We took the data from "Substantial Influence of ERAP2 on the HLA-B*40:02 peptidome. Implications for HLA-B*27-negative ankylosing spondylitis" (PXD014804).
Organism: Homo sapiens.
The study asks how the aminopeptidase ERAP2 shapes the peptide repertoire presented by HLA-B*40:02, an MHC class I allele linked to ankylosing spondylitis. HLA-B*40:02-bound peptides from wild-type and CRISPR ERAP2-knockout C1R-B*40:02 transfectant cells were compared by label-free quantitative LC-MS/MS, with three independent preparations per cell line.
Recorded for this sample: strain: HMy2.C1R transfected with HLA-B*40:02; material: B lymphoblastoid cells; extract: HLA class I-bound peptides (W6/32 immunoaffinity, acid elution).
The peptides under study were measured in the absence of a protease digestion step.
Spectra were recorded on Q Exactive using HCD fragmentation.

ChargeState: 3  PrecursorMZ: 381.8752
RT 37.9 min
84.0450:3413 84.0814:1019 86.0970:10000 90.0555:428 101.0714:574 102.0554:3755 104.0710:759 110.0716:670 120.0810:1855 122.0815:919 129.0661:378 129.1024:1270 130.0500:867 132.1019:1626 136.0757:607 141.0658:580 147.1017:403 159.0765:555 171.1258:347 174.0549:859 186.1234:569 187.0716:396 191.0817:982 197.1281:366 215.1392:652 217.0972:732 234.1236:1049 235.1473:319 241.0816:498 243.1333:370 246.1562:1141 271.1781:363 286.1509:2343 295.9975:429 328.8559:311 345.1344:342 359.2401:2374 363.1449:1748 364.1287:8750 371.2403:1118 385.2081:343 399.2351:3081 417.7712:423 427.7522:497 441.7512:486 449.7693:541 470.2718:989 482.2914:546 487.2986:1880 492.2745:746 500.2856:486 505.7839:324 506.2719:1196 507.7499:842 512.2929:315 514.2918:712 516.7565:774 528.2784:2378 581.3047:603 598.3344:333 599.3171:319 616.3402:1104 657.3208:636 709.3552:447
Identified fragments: 90.0555 [y1 +A]; 246.1562 [y2 +R]; 359.2401 [y3 +L]; 487.2986 [y4 +Q]; 616.3402 [y5 +E]; 286.1509 [b2 +RE]; 399.2351 [b3 +I]; 528.2784 [b4 +E]; 657.3208 [b5 +E]; 470.2718 [y4-NH3]; 598.3344 [y5-H2O]; 599.3171 [y5-NH3]; 371.2403 [a3]; 500.2856 [a4]; 84.0450 [imm. E-H2O]; 86.0970 [imm. L/I]; 101.0714 [imm. Q]; 102.0554 [imm. E]
Peptide: REIEEQLRA
Probability correct: 99%
Alternative assignments: none
Mods: none | Theoretical neutral mass: 1142.6044 Da | Matched intensity: 48% | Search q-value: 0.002 | Protein: Centriole and centriolar satellite protein OFD1 (OFD1, O75665) | Position in protein: 205-213 | Protein's organism: Homo sapiens | Neutral mass: 1142.604 Da